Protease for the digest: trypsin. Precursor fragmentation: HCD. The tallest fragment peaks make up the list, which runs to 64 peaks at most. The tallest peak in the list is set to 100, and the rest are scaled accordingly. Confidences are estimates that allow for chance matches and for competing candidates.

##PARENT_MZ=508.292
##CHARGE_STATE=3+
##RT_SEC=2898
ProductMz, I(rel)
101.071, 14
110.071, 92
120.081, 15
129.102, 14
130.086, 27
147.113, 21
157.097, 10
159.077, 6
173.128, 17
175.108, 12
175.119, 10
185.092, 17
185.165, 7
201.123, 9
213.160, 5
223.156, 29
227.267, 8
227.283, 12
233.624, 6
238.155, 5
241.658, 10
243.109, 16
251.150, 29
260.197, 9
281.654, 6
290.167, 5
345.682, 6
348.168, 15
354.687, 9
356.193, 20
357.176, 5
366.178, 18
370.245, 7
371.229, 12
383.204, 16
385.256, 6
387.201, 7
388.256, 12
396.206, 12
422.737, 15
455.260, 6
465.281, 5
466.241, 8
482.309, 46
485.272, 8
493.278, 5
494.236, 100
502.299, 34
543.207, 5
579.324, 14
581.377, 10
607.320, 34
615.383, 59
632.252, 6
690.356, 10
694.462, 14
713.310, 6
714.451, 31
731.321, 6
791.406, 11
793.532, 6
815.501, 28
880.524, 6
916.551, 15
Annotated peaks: y1 +K at 147.113; y2 +L at 260.197; y3 +Q at 388.256; y4 +N at 502.299; y5 +L at 615.383; y6 +V at 714.451; y7 +T at 815.501; y8 +T at 916.551; b2 +HI at 251.150; b3 +D at 366.178; b4 +Q at 494.236; b5 +I at 607.320; b6++ +T at 354.687; y1-H2O at 129.102; y1-NH3 at 130.086; y3-H2O at 370.245; y3-NH3 at 371.229; y4-NH3 at 485.272; b3-H2O at 348.168; b6-H2O at 690.356; b6-H2O++ at 345.682; b7-H2O at 791.406; b7-H2O++ at 396.206; a2 at 223.156; a4 at 466.241; a5 at 579.324; TV-CO internal at 173.128; VL-CO internal at 185.165; TV internal at 201.123; VL internal at 213.160; NQ internal at 243.109; LNQ internal at 356.193; IDQ internal at 357.176; VLNQ internal at 455.260; Imm-Q at 101.071; Imm-H at 110.071
Best candidate: HIDQITTVLNQLK
Chance of being right: 99%
Explained intensity: 73%
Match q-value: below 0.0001
Residues whose order the peaks leave open: H1-I2